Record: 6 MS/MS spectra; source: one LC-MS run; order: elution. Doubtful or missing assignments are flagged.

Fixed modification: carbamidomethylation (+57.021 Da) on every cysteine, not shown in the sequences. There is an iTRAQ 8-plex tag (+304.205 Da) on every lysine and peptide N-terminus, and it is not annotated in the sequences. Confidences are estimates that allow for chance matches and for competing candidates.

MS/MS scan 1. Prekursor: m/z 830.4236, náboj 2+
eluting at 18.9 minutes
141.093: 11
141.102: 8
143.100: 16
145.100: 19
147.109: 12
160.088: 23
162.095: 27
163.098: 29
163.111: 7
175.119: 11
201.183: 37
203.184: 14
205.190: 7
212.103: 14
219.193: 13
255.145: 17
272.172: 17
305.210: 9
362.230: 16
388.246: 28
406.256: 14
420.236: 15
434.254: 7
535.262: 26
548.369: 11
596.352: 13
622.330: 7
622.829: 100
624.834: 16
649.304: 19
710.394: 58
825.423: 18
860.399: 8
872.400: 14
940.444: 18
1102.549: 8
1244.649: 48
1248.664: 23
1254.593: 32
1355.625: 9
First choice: TPLGDTTHTCPR (80%) or another sequence or form (20%)
Annotated peaks: y11 = 1254.593; y2-NH3 = 255.145; y2 = 272.172; b1 = 406.256; y7 = 872.400; y1 = 175.119

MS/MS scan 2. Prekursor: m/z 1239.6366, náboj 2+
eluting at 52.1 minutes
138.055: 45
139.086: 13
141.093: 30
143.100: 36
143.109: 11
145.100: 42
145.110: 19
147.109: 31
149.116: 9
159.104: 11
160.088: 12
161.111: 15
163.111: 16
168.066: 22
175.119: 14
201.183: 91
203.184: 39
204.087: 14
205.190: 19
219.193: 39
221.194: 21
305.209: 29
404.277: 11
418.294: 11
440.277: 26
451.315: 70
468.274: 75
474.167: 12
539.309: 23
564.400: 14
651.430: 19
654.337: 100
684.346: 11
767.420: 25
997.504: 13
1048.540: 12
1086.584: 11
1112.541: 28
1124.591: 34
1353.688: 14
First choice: YADLTEDQLPSCESLK with an M+1 precursor (99%)
Explained intensity: 44%
Source protein: Phosphoglycerate mutase 1 (PGAM1, P18669)
Taxon: Homo sapiens
Residues whose order the peaks leave open: T5-E6, Q8-L9, P10-E13
Annotated peaks: b3 = 654.337; b1 = 468.274; y1 = 451.315; y7 = 1124.591; intact tag = 305.209; b7 = 1112.541; a1 = 440.277; b4 = 767.420; b2 = 539.309; y3 = 651.430; b9 = 1353.688; y2 = 564.400; b6 = 997.504; internal PSCE = 474.167

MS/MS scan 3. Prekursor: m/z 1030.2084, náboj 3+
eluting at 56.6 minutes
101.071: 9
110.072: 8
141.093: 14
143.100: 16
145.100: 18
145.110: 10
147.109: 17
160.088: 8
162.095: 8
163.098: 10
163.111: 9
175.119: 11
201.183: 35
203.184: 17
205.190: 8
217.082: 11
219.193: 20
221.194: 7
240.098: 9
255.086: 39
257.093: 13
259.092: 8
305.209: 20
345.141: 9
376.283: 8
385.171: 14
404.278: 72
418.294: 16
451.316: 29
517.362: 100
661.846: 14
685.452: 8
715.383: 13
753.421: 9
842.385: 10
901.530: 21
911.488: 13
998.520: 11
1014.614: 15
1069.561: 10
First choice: VIPATDLSEQISTAGTEASGTGNMK with an M+2 precursor (90%)
Explained intensity: 51%
Source protein: Glycogen phosphorylase, liver form (PYGL, P06737)
Taxon: Homo sapiens
Residues whose order the peaks leave open: P3-A4, T5-D6, S8-E17, G20-T21, G22-M24
Annotated peaks: b2 = 517.362; b1 = 404.278; y1 = 451.316; b6 = 901.530; intact tag = 305.209; b7 = 1014.614; internal PATD = 385.171; y6 = 911.488; internal TD = 217.082; y7 = 998.520; y8 = 1069.561; y4 = 753.421; Imm-Q = 101.071; internal SEQ = 345.141; b4 = 685.452; a1 = 376.283

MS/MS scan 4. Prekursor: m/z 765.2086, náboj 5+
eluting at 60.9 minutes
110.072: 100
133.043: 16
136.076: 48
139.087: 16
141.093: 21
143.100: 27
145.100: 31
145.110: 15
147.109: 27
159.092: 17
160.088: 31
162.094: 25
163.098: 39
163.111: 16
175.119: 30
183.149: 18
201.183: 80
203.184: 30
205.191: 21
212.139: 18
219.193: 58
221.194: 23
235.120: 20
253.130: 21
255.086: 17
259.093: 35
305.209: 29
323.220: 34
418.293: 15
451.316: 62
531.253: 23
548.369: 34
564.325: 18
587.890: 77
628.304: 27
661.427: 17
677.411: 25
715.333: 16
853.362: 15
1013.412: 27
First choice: CCVECPPCPAPPVAGPSVFLFPPKPK with an M+1 precursor (60%) or another sequence or form (40%)
Annotated peaks: y5²⁺ = 587.890; y1 = 451.316; y2 = 548.369; intact tag = 305.209; b5 = 1013.412; y6²⁺ = 661.427; Imm-C(cam) = 133.043

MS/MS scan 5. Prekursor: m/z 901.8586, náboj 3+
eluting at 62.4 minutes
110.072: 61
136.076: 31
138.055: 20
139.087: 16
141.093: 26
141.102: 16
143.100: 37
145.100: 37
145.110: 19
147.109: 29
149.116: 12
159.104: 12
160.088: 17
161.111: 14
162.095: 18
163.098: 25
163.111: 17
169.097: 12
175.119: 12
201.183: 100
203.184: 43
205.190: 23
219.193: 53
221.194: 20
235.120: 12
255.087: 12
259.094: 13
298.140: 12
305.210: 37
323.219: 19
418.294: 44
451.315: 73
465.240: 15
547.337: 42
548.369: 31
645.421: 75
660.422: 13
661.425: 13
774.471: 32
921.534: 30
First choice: IEINFPAEYPFKPPK with an M+1 precursor (99%)
Explained intensity: 40%
Source protein: Ubiquitin-conjugating enzyme E2 L3 (UBE2L3, P68036)
Taxon: Homo sapiens
Residues whose order the peaks leave open: P6-Y9, P10-K12
Annotated peaks: y3 = 645.421; y1 = 451.315; b1 = 418.294; b2 = 547.337; intact tag = 305.210; b4 = 774.471; Imm-Y = 136.076; y2 = 548.369; b5 = 921.534; y3²⁺ = 323.219; y6²⁺ = 661.425; b3 = 660.422; internal PAE = 298.140

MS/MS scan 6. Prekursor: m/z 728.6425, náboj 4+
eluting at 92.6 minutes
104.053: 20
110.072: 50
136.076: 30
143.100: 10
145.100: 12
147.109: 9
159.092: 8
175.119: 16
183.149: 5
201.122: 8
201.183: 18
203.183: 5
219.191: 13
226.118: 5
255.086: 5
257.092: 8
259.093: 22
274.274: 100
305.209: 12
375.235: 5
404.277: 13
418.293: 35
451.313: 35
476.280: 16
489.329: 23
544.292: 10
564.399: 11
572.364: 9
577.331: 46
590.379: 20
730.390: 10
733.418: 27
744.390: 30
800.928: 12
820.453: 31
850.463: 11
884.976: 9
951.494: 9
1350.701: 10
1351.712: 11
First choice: LATPTYGDLNHLVSATMSGVTTSLR with an M+2 precursor (99%)
Explained intensity: 60%
Source protein: Tubulin beta-3 chain (TUBB3, Q13509)
Taxon: Homo sapiens
Residues whose order the peaks leave open: P4-N10, S14-T16, G19-V20, S23-L24
Annotated peaks: Imm-H = 110.072; y5 = 577.331; b1 = 418.293; y8 = 820.453; Imm-Y = 136.076; b11²⁺ = 744.390; y7 = 733.418; b2 = 489.329; Imm-M = 104.053; b3 = 590.379; y4 = 476.280; y1 = 175.119; b12²⁺ = 800.928; intact tag = 305.209; b13²⁺ = 850.463; b10 isotope = 1351.712; b10 = 1350.701; y9 = 951.494; b3-H2O = 572.364; b14-H2O²⁺ = 884.976; internal VT = 201.122; y3 = 375.235

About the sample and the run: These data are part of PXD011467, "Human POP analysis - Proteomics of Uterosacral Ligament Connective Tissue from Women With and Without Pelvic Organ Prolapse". The sample comes from Homo sapiens. Sample conditions: material: uterosacral ligament connective tissue. Digestion was done with trypsin. Acquired on Q Exactive.